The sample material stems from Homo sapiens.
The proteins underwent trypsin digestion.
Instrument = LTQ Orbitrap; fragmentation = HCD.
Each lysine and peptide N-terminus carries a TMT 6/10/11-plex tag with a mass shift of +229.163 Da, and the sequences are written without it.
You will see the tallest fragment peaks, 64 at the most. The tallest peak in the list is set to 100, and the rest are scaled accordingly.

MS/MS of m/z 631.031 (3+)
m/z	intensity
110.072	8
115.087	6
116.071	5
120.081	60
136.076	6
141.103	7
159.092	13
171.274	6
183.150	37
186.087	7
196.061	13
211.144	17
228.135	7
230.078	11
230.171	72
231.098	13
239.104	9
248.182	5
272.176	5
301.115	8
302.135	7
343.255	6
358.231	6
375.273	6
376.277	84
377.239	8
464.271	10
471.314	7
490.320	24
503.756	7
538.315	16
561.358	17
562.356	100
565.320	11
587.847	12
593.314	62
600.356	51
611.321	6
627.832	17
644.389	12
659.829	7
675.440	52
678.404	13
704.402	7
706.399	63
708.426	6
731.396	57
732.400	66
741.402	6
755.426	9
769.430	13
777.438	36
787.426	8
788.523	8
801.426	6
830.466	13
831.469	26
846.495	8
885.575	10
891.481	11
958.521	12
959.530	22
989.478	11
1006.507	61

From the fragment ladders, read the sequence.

In neutral form, the 3+ precursor at m/z 631.031 has a mass of 1890.071 Da.

y ions read from the C-terminal end; the starting point is water plus a proton (19.018):
y1 376.277: +357.259 = K(+229.16)
y2 562.356: +186.079 = W
y3 675.440: +113.084 = L/I
y4 788.523: +113.083 = L/I
y5 885.575: +97.052 = P
Intact peptide (MH+) less the final y ion: 1005.50 = a gap, not read here

Series: b; read from: N-terminus; start: a proton (1.007):
b1 377.239: +376.232 = F with the terminal +229.16
b2 464.271: +87.032 = S
b3 593.314: +129.043 = E
b4 706.399: +113.085 = L/I
b5 777.438: +71.039 = A
b6 891.481: +114.043 = N
b7 1006.507: +115.026 = D

The matched peptide reads FSELANDPILWK and has a calculated mass of 1890.066 Da. The mass differences alone cannot distinguish L from I.

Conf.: firm
Annotation: immonium F = 120.08, immonium W = 159.09, PI-CO internal = 183.15, AN internal = 186.09, PI internal = 211.14, ND internal = 230.08, intact tag = 230.17, AND internal = 301.12, y(1)+ = 376.28, b(1)+ = 377.24, b(2)+ = 464.27, y(2)+ = 562.36, a(3)+ = 565.32, b(3)+ = 593.31, y(3)+ = 675.44, a(4)+ = 678.40, b(4)+ = 706.40, b(5)+ = 777.44, y(4)+ = 788.52, y(5)+ = 885.58, b(6)+ = 891.48, b(7)-NH3+ = 989.48, b(7)+ = 1006.51